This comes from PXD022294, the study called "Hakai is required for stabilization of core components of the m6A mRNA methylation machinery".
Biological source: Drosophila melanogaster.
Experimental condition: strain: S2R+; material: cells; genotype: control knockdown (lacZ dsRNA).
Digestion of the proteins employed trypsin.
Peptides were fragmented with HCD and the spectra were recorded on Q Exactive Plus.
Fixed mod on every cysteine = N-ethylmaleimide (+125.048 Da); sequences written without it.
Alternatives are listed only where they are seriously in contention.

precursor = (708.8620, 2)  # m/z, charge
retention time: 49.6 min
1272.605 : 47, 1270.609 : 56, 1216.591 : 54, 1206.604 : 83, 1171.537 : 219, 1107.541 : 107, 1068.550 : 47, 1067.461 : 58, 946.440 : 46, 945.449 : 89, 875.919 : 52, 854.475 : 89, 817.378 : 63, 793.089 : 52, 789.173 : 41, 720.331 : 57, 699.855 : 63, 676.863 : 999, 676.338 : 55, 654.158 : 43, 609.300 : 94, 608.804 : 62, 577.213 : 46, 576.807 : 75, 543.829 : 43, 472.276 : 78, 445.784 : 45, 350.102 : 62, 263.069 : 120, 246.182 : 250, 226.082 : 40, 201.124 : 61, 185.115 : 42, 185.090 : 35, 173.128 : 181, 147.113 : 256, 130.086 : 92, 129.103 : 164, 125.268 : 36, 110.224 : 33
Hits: {"SISQM(ox)PREPEVK": "90%"}
Formula: C59H101N17O21S | Theoretical neutral mass: 1415.7079 Da | Error: +1.1 ppm | Cleavages seen: 5 of 11 | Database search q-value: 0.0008 | Precursor neutral mass: 1415.709 Da | Order taken from the database: S1-I2, S3-M5, P6-E8, P9-E10
Ions assigned:
ion	m/z
y1 +K	147.11
y2 +V	246.18
y4 +PE	472.28
y7 +PRE	854.48
y10 +SQM(ox)	1216.59
y10^2	608.80
b2 +SI	201.12
b8	945.45
b10 +PE	1171.54
b11 +V	1270.61
y1-H2O	129.10
y1-NH3	130.09
y10-CH4SO^2	576.81
b10-CH4SO	1107.54
b11-CH4SO	1206.60
a2	173.13
precursor-CH4SO^2	676.86
precursor-H2O^2	699.86
internal PREPE	609.30